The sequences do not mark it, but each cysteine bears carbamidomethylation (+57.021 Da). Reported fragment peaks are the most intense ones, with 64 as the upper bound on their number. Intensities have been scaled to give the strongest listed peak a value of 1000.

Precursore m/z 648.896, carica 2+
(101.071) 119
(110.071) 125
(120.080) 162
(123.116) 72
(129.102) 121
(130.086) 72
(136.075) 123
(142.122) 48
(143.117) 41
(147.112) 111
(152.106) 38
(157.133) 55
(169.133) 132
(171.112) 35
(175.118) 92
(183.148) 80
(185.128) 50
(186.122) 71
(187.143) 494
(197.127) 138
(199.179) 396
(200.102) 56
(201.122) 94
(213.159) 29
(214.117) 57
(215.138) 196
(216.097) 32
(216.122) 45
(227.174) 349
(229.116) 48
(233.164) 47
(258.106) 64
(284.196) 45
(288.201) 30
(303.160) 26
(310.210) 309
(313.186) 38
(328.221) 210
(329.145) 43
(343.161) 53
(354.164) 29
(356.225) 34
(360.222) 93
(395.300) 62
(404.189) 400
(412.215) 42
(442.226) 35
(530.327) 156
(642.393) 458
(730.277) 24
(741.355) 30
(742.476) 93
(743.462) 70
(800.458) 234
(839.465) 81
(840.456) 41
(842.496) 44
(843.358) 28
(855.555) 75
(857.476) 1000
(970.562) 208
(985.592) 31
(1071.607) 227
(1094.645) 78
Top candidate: IAQEIVLGIGGVK
ID confidence: 0.90
Calculated mass: 1295.7813 Da | Order taken from the database: I1-A2, V6-L7, G8-I9, G10-V12
What each peak is:
imm(Q)	101.071
y1-18	129.102
y1-17	130.086
y1	147.112
a2	157.133
b2	185.128
b3	313.186
y4	360.222
b4	442.226
y6	530.327
y8	742.476
y9	855.555
y11-18	1094.645

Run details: The proteins were cleaved with trypsin. MS used: Q Exactive. The software merged each recognised isotope cluster into one peak at charge 1.